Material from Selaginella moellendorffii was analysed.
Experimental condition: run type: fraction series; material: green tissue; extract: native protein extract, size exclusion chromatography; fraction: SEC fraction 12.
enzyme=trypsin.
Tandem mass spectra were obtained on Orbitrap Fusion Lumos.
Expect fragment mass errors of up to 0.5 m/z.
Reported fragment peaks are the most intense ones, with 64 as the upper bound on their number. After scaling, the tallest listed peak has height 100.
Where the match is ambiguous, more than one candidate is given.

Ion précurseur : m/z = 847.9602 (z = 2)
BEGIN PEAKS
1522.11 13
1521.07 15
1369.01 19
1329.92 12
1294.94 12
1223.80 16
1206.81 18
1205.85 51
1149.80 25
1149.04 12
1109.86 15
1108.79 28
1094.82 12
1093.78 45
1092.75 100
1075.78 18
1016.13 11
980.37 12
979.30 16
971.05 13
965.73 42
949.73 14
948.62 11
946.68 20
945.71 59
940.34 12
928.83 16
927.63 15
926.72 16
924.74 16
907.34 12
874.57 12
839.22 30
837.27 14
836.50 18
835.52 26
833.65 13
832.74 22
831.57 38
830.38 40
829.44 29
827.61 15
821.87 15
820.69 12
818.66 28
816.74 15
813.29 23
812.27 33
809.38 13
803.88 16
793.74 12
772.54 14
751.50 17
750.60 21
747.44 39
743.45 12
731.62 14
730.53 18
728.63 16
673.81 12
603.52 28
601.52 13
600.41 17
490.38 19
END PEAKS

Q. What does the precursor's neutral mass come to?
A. It comes to 1693.906 Da, via (m/z − 1.00728) × 2.

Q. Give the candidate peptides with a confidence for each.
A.
1. ALAAYLFNTEEALIR: near certain

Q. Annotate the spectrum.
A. 1092.75 -> y9; 945.71 -> y8; 1205.85 -> y10; 1093.78 -> y9 M+1; 965.73 -> b9; 839.22 -> p-H2O(2+); 603.52 -> b6; 750.60 -> b7; 946.68 -> y8 M+1; 1369.01 -> y11; 490.38 -> b5; 730.53 -> y6; 1206.81 -> y10 M+1; 1223.80 -> b11; 1521.07 -> b14; 1522.11 -> b14 M+1; 601.52 -> y5; 1294.94 -> b12; 948.62 -> b9-NH3

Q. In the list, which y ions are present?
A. y5, y6, y8, y9, y10 and y11.

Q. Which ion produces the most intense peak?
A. m/z 1092.75 = y9; the last 9 residues (FNTEEALIR), charge 1+.